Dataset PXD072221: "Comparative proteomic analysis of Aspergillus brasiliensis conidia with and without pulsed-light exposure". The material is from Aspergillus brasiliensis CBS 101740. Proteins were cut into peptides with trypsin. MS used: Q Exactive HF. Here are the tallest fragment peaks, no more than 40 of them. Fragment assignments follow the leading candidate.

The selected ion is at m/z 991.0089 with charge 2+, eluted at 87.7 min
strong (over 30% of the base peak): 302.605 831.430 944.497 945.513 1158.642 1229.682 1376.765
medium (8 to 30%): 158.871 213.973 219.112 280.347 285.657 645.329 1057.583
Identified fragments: 1229.682 y11+ | 831.430 y7+ | 1158.642 y10+ | 219.112 b2+ | 645.329 y5+
Rank 1: FAEQEFATLLSVLENNR, probability 0.99
Molecular formula: C88H137N23O29; Explained intensity: 34%; Bond coverage: 5 of 16; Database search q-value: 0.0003; From protein: Eukaryotic translation initiation factor 3 subunit C (NIP1, A0A1L9UYV2); Protein positions: 317-333; Species: Aspergillus brasiliensis; Neutral mass: 1980.003 Da; Residues whose order the peaks leave open: F1-A2, E3-F6, T8-L10, S11-V12, L13-R17